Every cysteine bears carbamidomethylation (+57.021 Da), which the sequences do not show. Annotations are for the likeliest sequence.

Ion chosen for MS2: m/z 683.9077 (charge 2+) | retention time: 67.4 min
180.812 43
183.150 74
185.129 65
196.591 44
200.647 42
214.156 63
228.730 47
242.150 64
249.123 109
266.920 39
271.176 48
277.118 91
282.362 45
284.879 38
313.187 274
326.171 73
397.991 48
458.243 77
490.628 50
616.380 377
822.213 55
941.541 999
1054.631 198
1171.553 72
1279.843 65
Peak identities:
- y5+, 616.380
- y8+ +PID, 941.541
- y9+ +L, 1054.631
- b2+ +AL, 185.129
- b3+ +Q, 313.187
- y2-NH3+, 271.176
- int(LQ-CO), 214.156
- int(LQ), 242.150
- int(PID), 326.171
Top candidate: ALQLPIDSLQLR - highly likely
Mods: none
Elemental formula: C61H107N17O18
Theoretical neutral mass: 1365.7980 Da
Intensity explained: 70%
Cleavages seen: 4 of 11
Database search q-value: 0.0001
Species: Leishmania mexicana

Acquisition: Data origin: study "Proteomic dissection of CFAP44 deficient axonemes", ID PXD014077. The sample originates from Leishmania mexicana MHOM/GT/2001/U1103. Conditions of this sample: strain: MHOM/GT/2001/U1103 Cas9 T7; material: flagellar skeletons (axonemes) of promastigotes; genotype: parental (Cas9 T7); extract: detergent- and salt-insoluble flagellar skeleton fraction. Peptides were produced with trypsin as the protease. Fragmentation was carried out by HCD, with Q Exactive as the instrument.